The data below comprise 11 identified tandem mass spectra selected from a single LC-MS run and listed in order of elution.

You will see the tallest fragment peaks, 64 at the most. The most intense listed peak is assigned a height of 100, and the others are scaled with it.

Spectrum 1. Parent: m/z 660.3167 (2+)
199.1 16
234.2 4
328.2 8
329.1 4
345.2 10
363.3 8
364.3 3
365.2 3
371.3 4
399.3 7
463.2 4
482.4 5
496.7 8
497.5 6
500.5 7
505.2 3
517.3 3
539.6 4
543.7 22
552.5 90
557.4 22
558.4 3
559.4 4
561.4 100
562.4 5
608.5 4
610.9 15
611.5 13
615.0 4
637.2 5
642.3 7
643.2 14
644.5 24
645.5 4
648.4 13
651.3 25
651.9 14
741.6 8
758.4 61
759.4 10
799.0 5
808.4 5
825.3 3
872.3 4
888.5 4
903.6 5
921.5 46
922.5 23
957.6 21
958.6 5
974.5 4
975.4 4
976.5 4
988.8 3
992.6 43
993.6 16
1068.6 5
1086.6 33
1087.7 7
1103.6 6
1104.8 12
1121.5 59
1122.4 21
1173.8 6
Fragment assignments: 234.2: y2 +SK, 363.3: y3 +E, 557.4: y5 +GH, 644.5: y6 +S, 758.4: y7 +N, 921.5: y8 +Y, 992.6: y9 +A, 1121.5: y10 +E, 561.4: y10^2+, 610.9: y11^2+ +V, 199.1: b2 +VV, 328.2: b3 +E, 399.3: b4 +A, 957.6: b9, 1086.6: b10 +E, 1173.8: b11 +S, 345.2: y3-18, 482.4: y4-18, 903.6: y8-18, 974.5: y9-18, 1103.6: y10-18, 552.5: y10-18^2+, 1068.6: b10-18, 371.3: a4, 648.4: a6, 651.3: precursor-18^2+, 558.4: y5 iso1, 645.5: y6 iso1, 759.4: y7 iso1, 922.5: y8 iso1, 958.6: b9 iso1, 993.6: y9 iso1, 1087.7: b10 iso1, 1122.4: y10 iso1
Assignment: VVEAYNSGHESK
Reliability: confident

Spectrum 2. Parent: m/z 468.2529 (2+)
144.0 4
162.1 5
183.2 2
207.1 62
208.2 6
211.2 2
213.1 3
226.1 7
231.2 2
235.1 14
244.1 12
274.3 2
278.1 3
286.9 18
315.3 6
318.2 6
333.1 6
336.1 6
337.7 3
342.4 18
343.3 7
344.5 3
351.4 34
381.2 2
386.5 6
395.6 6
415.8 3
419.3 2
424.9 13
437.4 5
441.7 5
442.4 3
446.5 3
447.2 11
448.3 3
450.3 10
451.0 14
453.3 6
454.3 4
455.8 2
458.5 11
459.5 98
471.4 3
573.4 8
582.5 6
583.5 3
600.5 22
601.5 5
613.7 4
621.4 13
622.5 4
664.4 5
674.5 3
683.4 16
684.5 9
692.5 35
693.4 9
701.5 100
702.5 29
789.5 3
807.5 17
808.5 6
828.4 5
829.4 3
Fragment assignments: 244.1: y2 +PK, 315.3: y3 +A, 471.4: y4 +R, 600.5: y5 +E, 701.5: y6 +T, 351.4: y6^2+, 424.9: y7^2+ +F, 235.1: b2 +SF, 621.4: b5 +TER, 692.5: b6 +A, 789.5: b7 +P, 582.5: y5-18, 683.4: y6-18, 342.4: y6-18^2+, 318.2: b3-18, 447.2: b4-18, 674.5: b6-18, 207.1: a2, 664.4: a6, 459.5: precursor-18^2+, 448.3: b4-18 iso1, 583.5: y5-18 iso1, 601.5: y5 iso1, 622.5: b5 iso1, 693.4: b6 iso1, 702.5: y6 iso1
Assignment: SFTERAPK
Reliability: confident

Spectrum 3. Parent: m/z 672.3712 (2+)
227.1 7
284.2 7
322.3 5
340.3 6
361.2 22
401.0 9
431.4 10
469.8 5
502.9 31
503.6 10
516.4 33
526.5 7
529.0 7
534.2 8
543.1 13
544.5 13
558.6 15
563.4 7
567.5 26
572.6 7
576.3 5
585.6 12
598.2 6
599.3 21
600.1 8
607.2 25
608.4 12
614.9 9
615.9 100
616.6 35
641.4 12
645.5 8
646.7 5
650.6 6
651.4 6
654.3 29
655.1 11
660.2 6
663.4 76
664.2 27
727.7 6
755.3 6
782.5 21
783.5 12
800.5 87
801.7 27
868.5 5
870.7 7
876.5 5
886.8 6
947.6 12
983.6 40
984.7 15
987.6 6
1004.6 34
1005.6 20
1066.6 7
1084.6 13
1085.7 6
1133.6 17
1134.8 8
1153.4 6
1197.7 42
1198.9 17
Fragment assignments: 361.2: y3 +TIK, 800.5: y7, 401.0: y7^2+, 947.6: y8 +F, 1004.6: y9 +G, 502.9: y9^2+, 1133.6: y10 +E, 567.5: y10^2+, 615.9: y11^2+ +P, 340.3: b3 +LPE, 544.5: b5 +GF, 641.4: b6 +P, 868.5: b8 +AR, 983.6: b9 +D, 1084.6: b10 +T, 1197.7: b11 +I, 599.3: b11^2+, 782.5: y7-18, 987.6: y9-17, 322.3: b3-18, 1066.6: b10-18, 516.4: a5, 663.4: precursor-18^2+, 783.5: y7-18 iso1, 801.7: y7 iso1, 984.7: b9 iso1, 1005.6: y9 iso1, 1085.7: b10 iso1, 1134.8: y10 iso1, 1198.9: b11 iso1
Assignment: LPEGFPARDTIK
Reliability: confident

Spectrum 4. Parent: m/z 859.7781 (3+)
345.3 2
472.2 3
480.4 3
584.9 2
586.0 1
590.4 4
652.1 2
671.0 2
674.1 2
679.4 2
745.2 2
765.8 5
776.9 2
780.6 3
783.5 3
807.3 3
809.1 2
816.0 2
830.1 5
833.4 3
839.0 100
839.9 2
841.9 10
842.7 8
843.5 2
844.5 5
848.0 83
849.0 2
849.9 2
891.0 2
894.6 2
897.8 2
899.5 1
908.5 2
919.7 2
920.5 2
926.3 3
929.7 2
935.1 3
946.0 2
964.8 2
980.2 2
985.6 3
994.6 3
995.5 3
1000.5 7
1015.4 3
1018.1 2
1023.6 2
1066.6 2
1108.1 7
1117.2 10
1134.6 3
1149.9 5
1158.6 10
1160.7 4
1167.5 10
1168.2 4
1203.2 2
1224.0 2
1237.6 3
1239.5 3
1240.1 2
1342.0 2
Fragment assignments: 590.4: y6, 1237.6: y13, 1000.5: b10, 584.9: b12^2+ +PA, 1239.5: b13 +A, 671.0: b14^2+ +T, 807.3: b17^2+ +GTD, 908.5: b19^2+ +TT, 994.6: b21^2+ +AT, 1117.2: b24^2+ +GST, 1167.5: b25^2+ +T, 783.5: b8-18, 1158.6: b25-18^2+
Assignment: TLAMLAAEKAPAATGTDTTATGSTTPK
Reliability: fairly confident

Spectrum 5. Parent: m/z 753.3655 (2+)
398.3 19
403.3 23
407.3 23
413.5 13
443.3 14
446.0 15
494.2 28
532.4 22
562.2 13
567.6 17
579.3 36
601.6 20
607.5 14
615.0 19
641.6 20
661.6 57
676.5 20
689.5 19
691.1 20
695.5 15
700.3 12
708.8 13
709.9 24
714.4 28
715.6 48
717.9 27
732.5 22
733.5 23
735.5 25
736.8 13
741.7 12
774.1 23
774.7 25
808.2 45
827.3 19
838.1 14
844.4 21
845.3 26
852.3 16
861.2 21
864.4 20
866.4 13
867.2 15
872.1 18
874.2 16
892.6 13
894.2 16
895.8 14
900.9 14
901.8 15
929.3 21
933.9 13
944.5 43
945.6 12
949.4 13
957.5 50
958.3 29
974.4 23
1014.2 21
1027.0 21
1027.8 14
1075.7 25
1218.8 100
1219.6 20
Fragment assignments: 532.4: y5, 661.6: y6 +E, 944.5: y9 +GII, 1075.7: y10 +M, 562.2: b5, 732.5: b7 +GI, 845.3: b8 +I, 974.4: b9 +E, 714.4: b7-18, 403.3: a4, 945.6: y9 iso1
Assignment: ESDVMGIIEAQGEK
Reliability: fairly confident

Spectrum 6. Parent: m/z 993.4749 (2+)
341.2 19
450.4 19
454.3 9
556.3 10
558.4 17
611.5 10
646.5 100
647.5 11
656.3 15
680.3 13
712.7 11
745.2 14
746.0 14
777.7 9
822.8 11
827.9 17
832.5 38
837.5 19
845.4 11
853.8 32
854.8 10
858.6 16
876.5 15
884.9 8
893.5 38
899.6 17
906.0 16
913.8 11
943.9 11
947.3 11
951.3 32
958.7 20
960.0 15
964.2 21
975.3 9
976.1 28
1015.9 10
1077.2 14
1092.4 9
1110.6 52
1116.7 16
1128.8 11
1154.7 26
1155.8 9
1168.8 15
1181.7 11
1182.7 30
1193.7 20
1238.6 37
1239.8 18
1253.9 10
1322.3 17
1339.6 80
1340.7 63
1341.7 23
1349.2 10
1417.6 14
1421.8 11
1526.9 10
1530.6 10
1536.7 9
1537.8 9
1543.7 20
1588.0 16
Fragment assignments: 450.4: y4, 646.5: y6 +PV, 832.5: y8 +GE, 947.3: y9 +D, 1110.6: y10 +Y, 1181.7: y11 +A, 1238.6: y12 +G, 1339.6: y13 +T, 1543.7: y15 +GF, 893.5: y17^2+ +LE, 876.5: b9, 1154.7: b11 +YD, 1536.7: b15, 858.6: b9-18, 1193.7: b12-18, 1155.8: b11 iso1, 1537.8: b15 iso1
Assignment: ISLEGFTGAYDGEPVSESK
Reliability: confident

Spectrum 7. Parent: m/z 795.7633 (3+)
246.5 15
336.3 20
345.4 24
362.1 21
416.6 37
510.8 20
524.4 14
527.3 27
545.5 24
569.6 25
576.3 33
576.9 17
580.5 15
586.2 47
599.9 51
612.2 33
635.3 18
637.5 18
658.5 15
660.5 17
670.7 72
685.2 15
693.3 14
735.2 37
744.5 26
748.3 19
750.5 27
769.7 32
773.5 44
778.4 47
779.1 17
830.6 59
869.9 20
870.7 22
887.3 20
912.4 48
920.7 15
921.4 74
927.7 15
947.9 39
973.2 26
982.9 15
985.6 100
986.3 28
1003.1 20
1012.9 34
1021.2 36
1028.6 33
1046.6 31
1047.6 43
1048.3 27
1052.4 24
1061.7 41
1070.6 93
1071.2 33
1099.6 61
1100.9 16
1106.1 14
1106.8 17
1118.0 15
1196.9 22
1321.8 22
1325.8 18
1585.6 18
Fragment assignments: 246.5: y2 +AR, 345.4: y3 +V, 545.5: y5 +EA, 658.5: y6 +I, 773.5: y7 +D, 830.6: y8 +G, 1046.6: y10 +DT, 635.3: b11^2+, 670.7: b12^2+ +A, 778.4: b14^2+ +DT, 921.4: b17^2+ +GDI, 985.6: b18^2+ +E, 1021.2: b19^2+ +A, 1106.1: b21^2+ +VA, 750.5: y15-18^2+, 1321.8: b12-18, 769.7: b14-18^2+, 1061.7: b20-18^2+, 1070.6: b20^2+ or b9
Assignment: LDQLREITTVVADTGDIEAVAR
Reliability: confident

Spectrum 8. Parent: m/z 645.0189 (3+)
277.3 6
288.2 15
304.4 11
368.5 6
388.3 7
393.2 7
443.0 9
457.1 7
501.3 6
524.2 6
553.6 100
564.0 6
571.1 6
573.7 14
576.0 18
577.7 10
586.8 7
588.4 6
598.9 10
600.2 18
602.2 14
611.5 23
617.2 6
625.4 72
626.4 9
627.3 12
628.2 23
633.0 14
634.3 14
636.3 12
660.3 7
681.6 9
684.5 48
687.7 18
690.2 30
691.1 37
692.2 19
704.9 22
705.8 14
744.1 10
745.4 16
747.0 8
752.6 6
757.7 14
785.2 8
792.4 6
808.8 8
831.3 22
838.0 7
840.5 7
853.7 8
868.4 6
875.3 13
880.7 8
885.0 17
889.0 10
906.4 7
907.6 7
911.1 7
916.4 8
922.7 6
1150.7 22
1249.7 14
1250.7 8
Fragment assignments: 553.6: y5, 277.3: y5^2+, 684.5: y6 +M, 840.5: y8 +GV, 916.4: y17^2+, 588.4: b5, 1150.7: b11, 576.0: b11^2+, 1249.7: b12 +V, 625.4: b12^2+, 691.1: b13^2+ +M, 907.6: y17-18^2+, 1250.7: b12 iso1
Assignment: TIIM[Oxidation]LTADAFGVMPPIAR
Reliability: fairly confident

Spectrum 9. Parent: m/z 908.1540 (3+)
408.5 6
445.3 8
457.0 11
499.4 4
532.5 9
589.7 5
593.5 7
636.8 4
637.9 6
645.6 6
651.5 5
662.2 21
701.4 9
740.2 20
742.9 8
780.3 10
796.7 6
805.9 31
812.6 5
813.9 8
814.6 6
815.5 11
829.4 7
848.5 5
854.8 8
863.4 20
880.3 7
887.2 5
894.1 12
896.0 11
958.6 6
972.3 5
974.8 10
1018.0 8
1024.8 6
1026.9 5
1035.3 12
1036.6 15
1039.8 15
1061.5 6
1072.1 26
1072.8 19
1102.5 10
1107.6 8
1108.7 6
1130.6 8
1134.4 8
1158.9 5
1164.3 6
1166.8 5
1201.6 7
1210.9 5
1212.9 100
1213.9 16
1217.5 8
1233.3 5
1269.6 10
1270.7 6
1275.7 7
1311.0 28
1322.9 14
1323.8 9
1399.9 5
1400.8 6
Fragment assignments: 445.3: y4, 532.5: y5 +S, 645.6: y6 +L, 815.5: y8 +GL, 408.5: y8^2+, 457.0: y9^2+ +P, 1322.9: y13, 662.2: y13^2+, 740.2: y14^2+ +R, 805.9: y15^2+ +M, 863.4: y16^2+ +D, 972.3: y18^2+ +MS, 1036.6: y19^2+ +E, 1072.1: y20^2+ +A, 1107.6: y21^2+ +A, 1164.3: y22^2+ +I, 1212.9: y23^2+ +P, 1269.6: y24^2+ +N, 651.5: b7, 780.3: b8 +E, 1400.8: b13, 1039.8: b20^2+, 1210.9: b24^2+, 1323.8: y13 iso1
Assignment: LANPIAAEMSDMRPSLLPGLLSAAQR
Reliability: confident

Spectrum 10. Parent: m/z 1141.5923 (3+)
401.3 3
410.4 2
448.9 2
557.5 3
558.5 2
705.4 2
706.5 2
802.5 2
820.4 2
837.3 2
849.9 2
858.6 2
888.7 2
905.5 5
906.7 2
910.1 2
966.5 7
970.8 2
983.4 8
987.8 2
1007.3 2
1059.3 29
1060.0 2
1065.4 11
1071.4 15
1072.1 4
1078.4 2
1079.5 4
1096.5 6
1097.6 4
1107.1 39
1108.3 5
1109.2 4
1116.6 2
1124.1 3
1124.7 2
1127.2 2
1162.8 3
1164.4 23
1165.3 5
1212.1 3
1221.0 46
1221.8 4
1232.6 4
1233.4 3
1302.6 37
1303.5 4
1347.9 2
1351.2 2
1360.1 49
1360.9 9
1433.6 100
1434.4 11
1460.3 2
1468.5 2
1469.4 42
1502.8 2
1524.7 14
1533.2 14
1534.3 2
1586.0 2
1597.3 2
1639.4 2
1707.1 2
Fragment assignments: 905.5: y8, 1232.6: y11 +VPM, 802.5: y15^2+, 1071.4: y20^2+, 1107.1: y21^2+ +A, 1164.4: y22^2+ +D, 1221.0: y23^2+ +L, 1302.6: y24^2+ +Y, 1360.1: y25^2+ +D, 1433.6: y26^2+ +F, 1533.2: y28^2+ +QA, 1065.4: y29^3+ +Q, 820.4: b7, 983.4: b8 +Y, 1096.5: b9 +L, 1116.6: y10-17, 1078.4: b9-18, 1079.5: b9-17, 1059.3: y29-17^3+ or y29-18^3+, 906.7: y8 iso1, 1233.4: y11 iso1
Assignment: VMQQAFDYLDAPILTIAGKDVPMPYAANLEK
Reliability: confident

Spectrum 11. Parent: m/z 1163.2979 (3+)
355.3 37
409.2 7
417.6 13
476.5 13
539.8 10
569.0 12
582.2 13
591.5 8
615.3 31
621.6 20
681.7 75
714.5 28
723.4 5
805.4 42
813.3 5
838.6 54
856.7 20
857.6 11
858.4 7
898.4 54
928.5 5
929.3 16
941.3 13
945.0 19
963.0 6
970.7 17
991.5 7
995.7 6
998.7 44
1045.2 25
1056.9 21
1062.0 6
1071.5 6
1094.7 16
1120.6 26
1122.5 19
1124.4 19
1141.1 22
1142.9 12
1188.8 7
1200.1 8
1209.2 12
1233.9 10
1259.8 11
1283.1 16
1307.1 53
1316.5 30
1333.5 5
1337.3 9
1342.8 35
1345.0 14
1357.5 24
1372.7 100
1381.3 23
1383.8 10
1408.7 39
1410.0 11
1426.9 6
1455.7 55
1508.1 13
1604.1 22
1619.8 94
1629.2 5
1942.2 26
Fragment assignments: 591.5: y5, 805.4: y7 +TL, 991.5: y9 +SV, 1120.6: y10 +E, 1233.9: y11 +L, 681.7: y12^2+ +K, 945.0: y17^2+, 1045.2: y19^2+ +IS, 1094.7: y20^2+ +V, 1209.2: y23^2+ +AGT, 1259.8: y24^2+ +T, 1316.5: y25^2+ +L, 1372.7: y26^2+ +I, 1408.7: y27^2+ +A, 1071.5: b10, 1629.2: b31^2+, 998.7: b20-18^2+, 1333.5: b26-18^2+, 1383.8: b27-18^2+, 1619.8: b31-18^2+
Assignment: AMLEDIAILTAGTVISEDLGIKLESVTLDMLGR
Reliability: confident

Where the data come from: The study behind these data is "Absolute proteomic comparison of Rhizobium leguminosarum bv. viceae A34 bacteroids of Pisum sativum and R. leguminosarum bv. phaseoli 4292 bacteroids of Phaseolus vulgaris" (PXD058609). Bacteroid proteomes of near isogenic Rhizobium leguminosarum strains were compared between pea nodules (bv. viciae A34) and common bean nodules (bv. phaseoli 4292). Absolute protein abundance was measured with a Hi3 spike-in standard, using three biological replicates each run three times. Recorded for this sample: material: root nodule bacteroids. Protease for the digest: trypsin. Recorded with CID fragmentation (instrument: LTQ Orbitrap). Fragment masses are of low resolution, good to about 0.5 m/z.